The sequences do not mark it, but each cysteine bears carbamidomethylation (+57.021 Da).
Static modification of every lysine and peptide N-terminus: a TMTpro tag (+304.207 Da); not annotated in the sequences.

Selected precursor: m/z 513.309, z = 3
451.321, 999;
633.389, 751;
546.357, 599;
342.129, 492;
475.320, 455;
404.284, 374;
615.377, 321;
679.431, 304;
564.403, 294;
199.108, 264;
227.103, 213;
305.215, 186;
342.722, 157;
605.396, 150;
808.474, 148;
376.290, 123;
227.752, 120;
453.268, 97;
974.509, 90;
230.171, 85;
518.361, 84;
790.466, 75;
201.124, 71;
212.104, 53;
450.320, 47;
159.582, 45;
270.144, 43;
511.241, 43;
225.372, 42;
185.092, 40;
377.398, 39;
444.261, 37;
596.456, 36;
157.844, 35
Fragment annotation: [(451.321, "y1"), (633.389, "b4"), (546.357, "b3"), (342.129, "PED internal"), (475.320, "b2"), (404.284, "b1"), (615.377, "b4-H2O"), (679.431, "y3"), (564.403, "y2"), (199.108, "PE-CO internal"), (227.103, "PE internal"), (305.215, "cleaved tag"), (605.396, "a4"), (808.474, "y4"), (376.290, "a1"), (453.268, "y5^2"), (974.509, "b7"), (518.361, "a3"), (790.466, "y4-H2O"), (185.092, "SP internal"), (444.261, "y5-H2O^2")]
Likeliest peptide: VAASPEDIK
Reliability: 99%
Molecular formula: C56[13C]14H118N12[15N]4O21; Intensity explained: 88%; Backbone bonds with an ion: 8 of 8; Protein's organism: Homo sapiens; Order not fixed by the main ion series: none

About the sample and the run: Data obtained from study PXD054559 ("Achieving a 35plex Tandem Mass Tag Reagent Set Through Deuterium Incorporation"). The analysed material came from Homo sapiens. Sample conditions: material: cells. enzyme=trypsin. Fragmentation method: HCD.